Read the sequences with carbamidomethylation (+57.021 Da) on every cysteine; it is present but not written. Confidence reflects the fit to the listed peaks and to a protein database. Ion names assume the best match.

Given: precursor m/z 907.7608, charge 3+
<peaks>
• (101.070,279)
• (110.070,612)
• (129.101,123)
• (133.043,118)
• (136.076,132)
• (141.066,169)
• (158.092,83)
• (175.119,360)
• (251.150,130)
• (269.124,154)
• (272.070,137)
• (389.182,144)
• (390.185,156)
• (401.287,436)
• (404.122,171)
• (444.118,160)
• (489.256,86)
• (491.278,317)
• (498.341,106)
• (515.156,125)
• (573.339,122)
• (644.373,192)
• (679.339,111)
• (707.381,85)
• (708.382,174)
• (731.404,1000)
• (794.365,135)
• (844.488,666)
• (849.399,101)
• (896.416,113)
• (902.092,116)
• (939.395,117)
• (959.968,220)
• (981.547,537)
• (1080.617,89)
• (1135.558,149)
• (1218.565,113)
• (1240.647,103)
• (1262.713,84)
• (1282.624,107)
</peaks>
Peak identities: 175.119 y1 +R; 401.287 y3 +LL; 573.339 y5 +GD; 644.373 y6 +A; 731.404 y7 +S; 844.488 y8 +L; 981.547 y9 +H; 491.278 y9^2; 1080.617 y10 +V; 1240.647 y11 +C; 959.968 y16^2; 939.395 b15^2; 158.092 y1-NH3; 141.066 b2-H2O; 269.124 b3-H2O; 251.150 int HL; 404.122 int QCD; 101.070 imm. Q; 110.070 imm. H; 133.043 imm. C(cam); 136.076 imm. Y
Call: GTQCDQIKEEYECVHLSAGDLLR
Assignment confidence: 90%
Chemical formula: C113H181N33O41S2; Theoretical neutral mass: 2720.2534 Da; Mass error: +2.6 ppm; Backbone bonds with an ion: 10 of 22; Source protein: adenylate kinase (CHLRE_01g029750v5, A0A2K3E6L7)

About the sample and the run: Sample origin: Chlamydomonas reinhardtii. The study asks how different transition zone proteins control the protein composition of cilia in Chlamydomonas reinhardtii. Cilia were isolated from wild type and three transition zone mutants (tctn1, cep290, nphp4) and profiled by label-free proteomics. The sample: strain: 21gr (CC-1690, mt+); genotype: wild type; material: cilia. The proteins were cleaved with trypsin. Setup: Q Exactive HF, HCD.